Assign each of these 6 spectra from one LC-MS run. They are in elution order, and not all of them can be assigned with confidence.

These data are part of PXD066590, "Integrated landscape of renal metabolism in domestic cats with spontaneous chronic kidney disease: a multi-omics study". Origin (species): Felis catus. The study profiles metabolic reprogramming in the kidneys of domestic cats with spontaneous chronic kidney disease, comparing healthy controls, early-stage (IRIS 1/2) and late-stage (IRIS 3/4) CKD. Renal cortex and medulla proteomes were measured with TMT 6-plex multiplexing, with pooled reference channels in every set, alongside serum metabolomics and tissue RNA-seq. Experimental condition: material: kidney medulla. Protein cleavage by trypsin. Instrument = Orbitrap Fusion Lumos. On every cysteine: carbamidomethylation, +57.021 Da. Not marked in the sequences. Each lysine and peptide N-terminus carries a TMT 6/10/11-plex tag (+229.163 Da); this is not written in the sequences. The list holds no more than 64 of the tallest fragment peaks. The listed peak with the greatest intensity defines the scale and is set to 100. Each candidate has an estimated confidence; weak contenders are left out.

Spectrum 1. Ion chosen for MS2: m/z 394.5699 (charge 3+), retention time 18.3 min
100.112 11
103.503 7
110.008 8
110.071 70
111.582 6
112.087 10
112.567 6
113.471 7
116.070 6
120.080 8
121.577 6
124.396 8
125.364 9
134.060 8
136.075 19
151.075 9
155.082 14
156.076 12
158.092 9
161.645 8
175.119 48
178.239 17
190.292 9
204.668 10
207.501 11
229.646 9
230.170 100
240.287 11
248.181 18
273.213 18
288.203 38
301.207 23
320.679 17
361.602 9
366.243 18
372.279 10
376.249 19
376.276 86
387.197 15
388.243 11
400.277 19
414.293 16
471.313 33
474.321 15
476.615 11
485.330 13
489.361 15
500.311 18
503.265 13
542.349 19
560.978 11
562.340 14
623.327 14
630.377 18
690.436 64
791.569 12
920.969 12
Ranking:
  AVAAPRPDR - 85%
Chemical formula: C48[13C]4H89N16[15N]O14
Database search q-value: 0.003
Source protein: Cold shock domain containing E1 (CSDE1, A0ABI7YGP8)
Taxon: Felis catus
Interpreted peaks:
100.112 11 ?
103.503 7 ?
110.008 8 ?
110.071 70 ?
111.582 6 ?
112.087 10 immonium R-NH3
112.567 6 ?
113.471 7 ?
116.070 6 ?
120.080 8 ?
121.577 6 ?
124.396 8 ?
125.364 9 ?
134.060 8 ?
136.075 19 ?
151.075 9 ?
155.082 14 ?
156.076 12 ?
158.092 9 y(1)-NH3
161.645 8 ?
175.119 48 y(1)
178.239 17 ?
190.292 9 ?
204.668 10 ?
207.501 11 ?
229.646 9 ?
230.170 100 whole tag
240.287 11 ?
248.181 18 ?
273.213 18 a(1)
288.203 38 ?
301.207 23 b(1)
320.679 17 y(5)++
361.602 9 ?
366.243 18 ?
372.279 10 a(2)
376.249 19 ?
376.276 86 ?
387.197 15 y(3)
388.243 11 ?
400.277 19 b(2)
414.293 16 ?
471.313 33 b(3)
474.321 15 ?
476.615 11 ?
485.330 13 ?
489.361 15 ?
500.311 18 ?
503.265 13 ?
542.349 19 b(4)
560.978 11 ?
562.340 14 ?
623.327 14 y(5)-NH3
630.377 18 ?
690.436 64 ?
791.569 12 ?
920.969 12 ?

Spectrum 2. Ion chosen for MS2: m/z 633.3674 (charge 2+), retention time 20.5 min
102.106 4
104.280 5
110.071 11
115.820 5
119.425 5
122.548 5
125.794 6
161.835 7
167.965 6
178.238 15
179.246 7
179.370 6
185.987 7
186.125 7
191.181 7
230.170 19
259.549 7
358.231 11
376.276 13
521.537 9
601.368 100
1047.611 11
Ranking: no confident match

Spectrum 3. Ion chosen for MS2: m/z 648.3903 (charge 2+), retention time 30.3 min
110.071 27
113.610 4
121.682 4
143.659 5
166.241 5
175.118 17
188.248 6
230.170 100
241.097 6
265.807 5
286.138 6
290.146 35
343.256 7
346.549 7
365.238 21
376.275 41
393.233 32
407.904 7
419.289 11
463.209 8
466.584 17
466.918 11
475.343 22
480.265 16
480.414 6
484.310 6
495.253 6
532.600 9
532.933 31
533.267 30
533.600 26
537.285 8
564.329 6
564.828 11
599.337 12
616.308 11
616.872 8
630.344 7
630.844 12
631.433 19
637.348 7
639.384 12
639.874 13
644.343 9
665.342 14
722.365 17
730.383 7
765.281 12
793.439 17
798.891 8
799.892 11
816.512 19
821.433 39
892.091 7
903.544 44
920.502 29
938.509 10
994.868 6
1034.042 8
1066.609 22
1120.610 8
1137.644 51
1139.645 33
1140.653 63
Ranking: no reliable match

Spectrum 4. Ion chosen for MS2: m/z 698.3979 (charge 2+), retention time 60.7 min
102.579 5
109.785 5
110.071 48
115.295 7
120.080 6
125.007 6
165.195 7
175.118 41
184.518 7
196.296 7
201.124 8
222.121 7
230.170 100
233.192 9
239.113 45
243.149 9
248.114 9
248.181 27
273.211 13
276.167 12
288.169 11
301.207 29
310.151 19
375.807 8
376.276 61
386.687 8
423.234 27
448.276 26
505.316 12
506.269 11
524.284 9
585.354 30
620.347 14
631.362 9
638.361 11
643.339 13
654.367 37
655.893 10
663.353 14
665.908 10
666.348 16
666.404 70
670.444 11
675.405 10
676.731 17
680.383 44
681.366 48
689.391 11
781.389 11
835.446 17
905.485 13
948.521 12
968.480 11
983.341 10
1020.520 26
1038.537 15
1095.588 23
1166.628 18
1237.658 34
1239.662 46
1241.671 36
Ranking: none found

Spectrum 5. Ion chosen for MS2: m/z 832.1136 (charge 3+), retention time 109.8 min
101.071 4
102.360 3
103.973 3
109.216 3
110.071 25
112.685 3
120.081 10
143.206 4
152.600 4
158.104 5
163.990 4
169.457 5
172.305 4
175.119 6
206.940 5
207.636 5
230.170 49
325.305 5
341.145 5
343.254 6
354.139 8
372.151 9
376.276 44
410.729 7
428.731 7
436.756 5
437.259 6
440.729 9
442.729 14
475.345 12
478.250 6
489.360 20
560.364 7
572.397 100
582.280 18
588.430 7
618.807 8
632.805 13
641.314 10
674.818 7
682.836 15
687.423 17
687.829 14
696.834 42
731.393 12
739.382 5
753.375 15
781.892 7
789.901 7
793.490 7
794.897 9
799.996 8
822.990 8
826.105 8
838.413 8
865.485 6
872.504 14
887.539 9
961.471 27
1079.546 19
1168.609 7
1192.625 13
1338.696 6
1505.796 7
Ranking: no reliable match

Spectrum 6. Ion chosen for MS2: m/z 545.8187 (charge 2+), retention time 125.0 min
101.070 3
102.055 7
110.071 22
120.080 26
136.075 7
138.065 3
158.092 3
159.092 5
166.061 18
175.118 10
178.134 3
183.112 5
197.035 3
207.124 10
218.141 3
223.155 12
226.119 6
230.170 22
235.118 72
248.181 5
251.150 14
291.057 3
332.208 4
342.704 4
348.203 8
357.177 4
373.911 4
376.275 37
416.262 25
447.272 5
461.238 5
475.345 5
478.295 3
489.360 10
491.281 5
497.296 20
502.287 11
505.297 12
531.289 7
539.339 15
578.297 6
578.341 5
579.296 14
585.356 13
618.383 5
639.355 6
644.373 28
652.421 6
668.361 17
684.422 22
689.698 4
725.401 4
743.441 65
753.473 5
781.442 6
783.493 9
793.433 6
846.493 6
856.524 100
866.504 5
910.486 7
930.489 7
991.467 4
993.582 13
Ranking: unassigned
Part of the spectrum fits: GFAYIEFSDK [z=3] - y(1) 376.275, b(3) 505.297, b(4) 668.361, y(4) 725.401, b(5) 781.442, b(6) 910.486